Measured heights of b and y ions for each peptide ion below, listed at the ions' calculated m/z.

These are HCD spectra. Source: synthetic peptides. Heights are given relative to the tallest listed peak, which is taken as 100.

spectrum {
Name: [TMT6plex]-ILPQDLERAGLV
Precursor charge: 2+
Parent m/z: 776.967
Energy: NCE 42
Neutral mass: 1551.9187
118.09  1 y1
231.17  8 y2
343.25  100 b1
456.34  61 b2
515.33  20 y5
549.30  2 y10(2+)
597.86  5 b8(2+)
644.37  5 y6
661.89  3 b10(2+)
681.45  5 b4
757.46  43 y7
796.48  29 b5
872.48  7 y8
909.56  4 b6
1000.54  5 y9
1038.60  5 b7
1097.59  41 y10
1210.68  17 y11
}

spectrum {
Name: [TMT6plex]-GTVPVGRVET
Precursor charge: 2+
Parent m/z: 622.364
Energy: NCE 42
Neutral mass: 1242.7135
120.07  5 y1
287.19  14 b1
388.24  42 b2
448.78  21 b7(2+)
487.31  100 b3
498.31  5 b8(2+)
561.30  5 y5
562.83  11 b9(2+)
584.36  6 b4
683.43  21 b5
757.42  29 y7
856.49  7 y8
957.54  6 y9
}

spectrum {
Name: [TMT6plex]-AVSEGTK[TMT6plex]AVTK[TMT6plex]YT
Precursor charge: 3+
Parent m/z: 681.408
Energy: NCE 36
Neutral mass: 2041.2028
120.07  6 y1
283.13  4 y2
301.21  100 b1
400.28  60 b2
487.31  23 b3
566.34  37 b7(2+)
601.86  39 b8(2+)
616.35  36 b4
634.90  9 y7(2+)
640.39  23 y3
651.40  36 b9(2+)
673.37  12 b5
701.92  14 b10(2+)
713.94  36 y9(2+)
741.43  37 y4
774.42  10 b6
778.46  6 y10(2+)
821.97  24 y11(2+)
840.50  18 y5
871.51  20 y12(2+)
911.54  23 y6
1202.71  4 b8
}

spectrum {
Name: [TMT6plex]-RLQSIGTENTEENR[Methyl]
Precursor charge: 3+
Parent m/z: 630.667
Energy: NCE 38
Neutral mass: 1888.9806
189.13  61 y1
193.64  15 b1(2+)
250.18  5 b2(2+)
303.18  100 y2
314.21  20 b3(2+)
331.66  2 y5(2+)
357.73  49 b4(2+)
386.27  10 b1
414.27  28 b5(2+)
432.22  46 y3
442.78  39 b6(2+)
493.30  38 b7(2+)
499.36  12 b2
557.82  74 b8(2+)
561.26  40 y4
614.85  67 b9(2+)
627.41  10 b3
662.31  54 y5
665.37  25 b10(2+)
714.45  13 b4
729.89  39 b11(2+)
776.35  62 y6
794.41  34 b12(2+)
827.53  8 b5
851.43  14 b13(2+)
884.55  10 b6
905.40  28 y7
985.60  5 b7
1006.44  13 y8
1063.47  46 y9
1114.64  6 b8
1176.55  7 y10
1228.68  3 b9
1263.58  4 y11
}

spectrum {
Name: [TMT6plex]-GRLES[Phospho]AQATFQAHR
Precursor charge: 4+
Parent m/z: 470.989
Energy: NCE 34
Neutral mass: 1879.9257
156.59  5 y2(2+)
175.12  54 y1
192.11  5 y3(2+)
256.14  3 y4(2+)
312.18  23 y2
329.67  11 y5(2+)
343.21  11 b4(2+)
383.21  91 y3
426.71  4 b5(2+)
462.23  9 b6(2+)
511.27  90 y4
526.26  100 b7(2+)
561.78  62 b8(2+)
612.30  8 b9(2+)
658.34  46 y5
759.39  10 y6
}